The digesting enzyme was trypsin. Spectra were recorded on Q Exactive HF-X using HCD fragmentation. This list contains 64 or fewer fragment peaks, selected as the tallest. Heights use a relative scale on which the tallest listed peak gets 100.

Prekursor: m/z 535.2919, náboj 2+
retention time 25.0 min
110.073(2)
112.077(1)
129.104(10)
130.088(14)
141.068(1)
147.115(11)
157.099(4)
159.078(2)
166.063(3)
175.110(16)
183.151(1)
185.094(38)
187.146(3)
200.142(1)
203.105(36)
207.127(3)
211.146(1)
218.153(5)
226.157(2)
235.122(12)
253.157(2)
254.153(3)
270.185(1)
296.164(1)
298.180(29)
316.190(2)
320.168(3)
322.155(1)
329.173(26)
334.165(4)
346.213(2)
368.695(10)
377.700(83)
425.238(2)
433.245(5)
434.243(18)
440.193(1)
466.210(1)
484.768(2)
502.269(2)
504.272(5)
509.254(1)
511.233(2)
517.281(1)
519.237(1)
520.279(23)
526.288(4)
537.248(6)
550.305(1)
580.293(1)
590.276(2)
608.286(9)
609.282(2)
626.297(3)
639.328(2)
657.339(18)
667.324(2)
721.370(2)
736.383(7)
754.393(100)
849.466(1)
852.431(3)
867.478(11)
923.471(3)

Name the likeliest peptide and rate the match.
TTLPHSSGAAK
Confidence: 0.99
Other possibilities: none in contention

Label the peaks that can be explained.
147.115 (y1), 218.153 (y2), 346.213 (y4), 433.245 (y5), 520.279 (y6), 657.339 (y7), 329.173 (y7²⁺), 754.393 (y8), 377.700 (y8²⁺), 867.478 (y9), 434.243 (y9²⁺), 484.768 (y10²⁺), 203.105 (b2), 316.190 (b3), 550.305 (b5), 852.431 (b9), 923.471 (b10), 129.104 (y1-H2O), 130.088 (y1-NH3), 200.142 (y2-H2O), 502.269 (y6-H2O), 639.328 (y7-H2O), 320.168 (y7-H2O²⁺), 736.383 (y8-H2O), 368.695 (y8-H2O²⁺), 849.466 (y9-H2O), 425.238 (y9-H2O²⁺), 185.094 (b2-H2O), 298.180 (b3-H2O), 175.110 (a2), 526.288 (p-H2O²⁺), 183.151 (LP-CO internal), 207.127 (PH-CO internal), 211.146 (LP internal), 235.122 (PH internal), 322.155 (PHS internal), 466.210 (PHSSG internal), 537.248 (PHSSGA internal), 110.073 (immonium H)

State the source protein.
Glyceraldehyde-3-phosphate dehydrogenase (gap, A0AB35FY40, Leuconostoc gelidum), residues 210 to 220; the same sequence is also encoded elsewhere (other genes: 1).